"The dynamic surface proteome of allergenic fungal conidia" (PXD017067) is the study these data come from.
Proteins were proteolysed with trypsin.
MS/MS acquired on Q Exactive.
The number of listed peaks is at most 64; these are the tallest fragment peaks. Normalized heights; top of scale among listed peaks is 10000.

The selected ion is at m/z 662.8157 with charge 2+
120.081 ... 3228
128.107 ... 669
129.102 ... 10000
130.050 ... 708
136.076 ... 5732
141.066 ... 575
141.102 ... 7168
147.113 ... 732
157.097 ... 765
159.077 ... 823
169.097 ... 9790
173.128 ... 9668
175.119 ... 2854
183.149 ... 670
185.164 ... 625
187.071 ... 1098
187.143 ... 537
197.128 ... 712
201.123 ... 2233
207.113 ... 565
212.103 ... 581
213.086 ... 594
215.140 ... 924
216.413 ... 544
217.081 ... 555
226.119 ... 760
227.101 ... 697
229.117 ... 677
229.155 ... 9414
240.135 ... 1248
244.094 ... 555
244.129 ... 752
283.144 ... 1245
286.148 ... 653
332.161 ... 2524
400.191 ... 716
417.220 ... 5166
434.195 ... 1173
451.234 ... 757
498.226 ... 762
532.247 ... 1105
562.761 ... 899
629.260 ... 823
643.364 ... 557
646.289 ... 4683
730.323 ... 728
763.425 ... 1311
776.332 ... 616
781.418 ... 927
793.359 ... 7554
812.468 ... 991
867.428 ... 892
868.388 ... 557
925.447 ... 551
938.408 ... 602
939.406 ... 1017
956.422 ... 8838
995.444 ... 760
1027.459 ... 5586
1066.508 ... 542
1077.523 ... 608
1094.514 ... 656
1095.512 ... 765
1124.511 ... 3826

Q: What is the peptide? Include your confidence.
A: TVPAYFNDNQR [confident, 99%]

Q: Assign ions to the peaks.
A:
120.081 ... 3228 [Imm-F]
128.107 ... 669 [n/a]
129.102 ... 10000 [n/a]
130.050 ... 708 [n/a]
136.076 ... 5732 [Imm-Y]
141.066 ... 575 [n/a]
141.102 ... 7168 [int. PA-CO]
147.113 ... 732 [n/a]
157.097 ... 765 [n/a]
159.077 ... 823 [n/a]
169.097 ... 9790 [int. PA]
173.128 ... 9668 [a2]
175.119 ... 2854 [y1]
183.149 ... 670 [n/a]
185.164 ... 625 [n/a]
187.071 ... 1098 [n/a]
187.143 ... 537 [n/a]
197.128 ... 712 [int. VP]
201.123 ... 2233 [b2]
207.113 ... 565 [n/a]
212.103 ... 581 [n/a]
213.086 ... 594 [n/a]
215.140 ... 924 [n/a]
216.413 ... 544 [n/a]
217.081 ... 555 [n/a]
226.119 ... 760 [n/a]
227.101 ... 697 [n/a]
229.117 ... 677 [n/a]
229.155 ... 9414 [n/a]
240.135 ... 1248 [n/a]
244.094 ... 555 [n/a]
244.129 ... 752 [n/a]
283.144 ... 1245 [n/a]
286.148 ... 653 [y2-NH3]
332.161 ... 2524 [int. PAY]
400.191 ... 716 [y3-NH3]
417.220 ... 5166 [y3]
434.195 ... 1173 [n/a]
451.234 ... 757 [n/a]
498.226 ... 762 [n/a]
532.247 ... 1105 [y4]
562.761 ... 899 [y9²⁺]
629.260 ... 823 [y5-NH3]
643.364 ... 557 [n/a]
646.289 ... 4683 [y5]
730.323 ... 728 [n/a]
763.425 ... 1311 [n/a]
776.332 ... 616 [y6-NH3]
781.418 ... 927 [n/a]
793.359 ... 7554 [y6]
812.468 ... 991 [n/a]
867.428 ... 892 [n/a]
868.388 ... 557 [n/a]
925.447 ... 551 [n/a]
938.408 ... 602 [y7-H2O]
939.406 ... 1017 [n/a]
956.422 ... 8838 [y7]
995.444 ... 760 [n/a]
1027.459 ... 5586 [y8]
1066.508 ... 542 [n/a]
1077.523 ... 608 [n/a]
1094.514 ... 656 [n/a]
1095.512 ... 765 [n/a]
1124.511 ... 3826 [y9]

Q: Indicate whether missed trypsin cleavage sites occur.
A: There are none.

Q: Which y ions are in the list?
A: y1, y3, y4, y5, y6, y7, y8 and y9.

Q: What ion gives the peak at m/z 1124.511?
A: m/z 1124.511 is identified as y9, representing the last 9 residues (PAYFNDNQR), charge 1+.